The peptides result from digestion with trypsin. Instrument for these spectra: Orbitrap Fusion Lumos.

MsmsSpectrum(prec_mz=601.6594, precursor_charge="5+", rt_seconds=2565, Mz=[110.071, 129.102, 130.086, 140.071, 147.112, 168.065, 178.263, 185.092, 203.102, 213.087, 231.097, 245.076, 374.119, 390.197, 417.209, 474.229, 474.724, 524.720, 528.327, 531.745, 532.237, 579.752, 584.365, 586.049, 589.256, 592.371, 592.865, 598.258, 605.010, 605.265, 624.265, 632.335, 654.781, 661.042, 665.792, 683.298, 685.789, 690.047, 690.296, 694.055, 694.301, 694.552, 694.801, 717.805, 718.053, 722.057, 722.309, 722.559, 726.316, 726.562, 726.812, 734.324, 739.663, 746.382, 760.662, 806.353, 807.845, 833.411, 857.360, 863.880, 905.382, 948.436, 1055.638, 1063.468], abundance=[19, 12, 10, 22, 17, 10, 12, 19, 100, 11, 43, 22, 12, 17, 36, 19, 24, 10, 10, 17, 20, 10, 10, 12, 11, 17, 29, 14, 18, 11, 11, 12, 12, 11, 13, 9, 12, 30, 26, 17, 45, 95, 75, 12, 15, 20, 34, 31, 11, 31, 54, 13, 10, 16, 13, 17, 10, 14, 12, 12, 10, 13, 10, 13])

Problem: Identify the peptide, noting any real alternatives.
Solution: TEDEIHEDTAHLM[Oxidation]TTSNN[Deamidated]N[Deamidated]SNNKNEK
Chance of being right: 0.90
Alternatives: TEDEIHEDTAHLM[Oxidation]TTSN[Deamidated]NN[Deamidated]SNNKNEK [0.05]
These differ only in where the modification sits.

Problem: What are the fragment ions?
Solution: 147.112 = y1; 390.197 = y3; 632.335 = y5; 746.382 = y6; 833.411 = y7; 417.209 = y7²⁺; 948.436 = y8; 474.724 = y8²⁺; 1063.468 = y9; 532.237 = y9²⁺; 589.256 = y10²⁺; 683.298 = y12²⁺; 863.880 = y15²⁺; 760.662 = y20³⁺; 806.353 = y21³⁺; 231.097 = b2; 129.102 = y1-H2O; 130.086 = y1-NH3; 624.265 = y11-NH3²⁺; 213.087 = b2-H2O; 905.382 = b16-H2O²⁺; 203.102 = a2; 598.258 = precursor-NH3⁵⁺; 374.119 = internal EDE; 110.071 = immonium H

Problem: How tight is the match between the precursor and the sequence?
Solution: Theoretical m/z = 601.6600, thus error = -1.0 ppm.

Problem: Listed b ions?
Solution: b2.

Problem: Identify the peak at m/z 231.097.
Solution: mz=231.097; ion=b2; description=the first 2 residues (TE), charge 1+

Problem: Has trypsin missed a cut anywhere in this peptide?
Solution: No cut occurred after K23, so the count is 1.